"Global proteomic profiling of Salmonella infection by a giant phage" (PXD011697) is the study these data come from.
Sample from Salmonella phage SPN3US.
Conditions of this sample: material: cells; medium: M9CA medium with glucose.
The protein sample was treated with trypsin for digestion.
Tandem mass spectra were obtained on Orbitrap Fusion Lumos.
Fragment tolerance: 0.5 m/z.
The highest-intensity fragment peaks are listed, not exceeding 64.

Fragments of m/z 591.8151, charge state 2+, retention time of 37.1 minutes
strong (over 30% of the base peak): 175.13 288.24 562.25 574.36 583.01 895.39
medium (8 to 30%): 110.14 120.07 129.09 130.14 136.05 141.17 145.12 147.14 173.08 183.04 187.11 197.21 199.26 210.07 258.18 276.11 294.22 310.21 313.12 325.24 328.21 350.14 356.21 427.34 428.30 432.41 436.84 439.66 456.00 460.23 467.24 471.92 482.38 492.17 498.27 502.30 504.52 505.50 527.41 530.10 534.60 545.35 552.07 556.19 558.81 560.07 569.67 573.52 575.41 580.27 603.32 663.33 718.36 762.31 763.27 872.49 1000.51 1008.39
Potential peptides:
- (+26)-RQPTEQELR | moderate
Measured neutral mass: 1181.616 Da
Assigned peaks: {"y1": 175.13, "y2": 288.24, "y4": 545.35, "y7": 872.49, "y7^2+": 436.84, "y8": 1000.51, "b1": 183.04, "b7": 895.39, "b2-17": 294.22, "parent-18^2+": 583.01}